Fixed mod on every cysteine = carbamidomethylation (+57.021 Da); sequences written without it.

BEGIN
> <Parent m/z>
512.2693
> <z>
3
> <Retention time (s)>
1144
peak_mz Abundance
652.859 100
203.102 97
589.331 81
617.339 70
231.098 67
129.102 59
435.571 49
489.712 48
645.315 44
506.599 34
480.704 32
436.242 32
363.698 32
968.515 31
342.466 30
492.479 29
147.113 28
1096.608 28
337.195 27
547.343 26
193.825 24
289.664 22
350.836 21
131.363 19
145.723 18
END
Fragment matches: 129.102 [y1-H2O], 147.113 [y1], 203.102 [a2], 231.098 [b2], 363.698 [y6(2+)], 435.571 [y11(3+)], 506.599 [p-NH3(3+)], 589.331 [y5], 617.339 [y10(2+)], 645.315 [b11(2+)], 652.859 [y11(2+)], 968.515 [y8], 1096.608 [y9]
Peptide: TEAHKEIHSQQVK [very strong, 99%]
Modifications: none
Chemical formula: C65H107N21O22
Theoretical neutral mass: 1533.7900 Da
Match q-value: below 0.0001
Protein: Syntaxin-18 (STX18, Q9P2W9)
Residues: 116-128
Order not shown by the fragments: T1-E2, E6-I7, S9-Q11

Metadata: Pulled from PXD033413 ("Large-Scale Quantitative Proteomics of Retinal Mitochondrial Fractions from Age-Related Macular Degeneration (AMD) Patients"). Sampled organism(s): Homo sapiens. Recorded for this sample: material: retinal pigment epithelium, organelle-enriched fraction; clinical group: no AMD (Minnesota Grading System stage 1). Enzyme: trypsin. Mass spectrometer used: Orbitrap Fusion Lumos.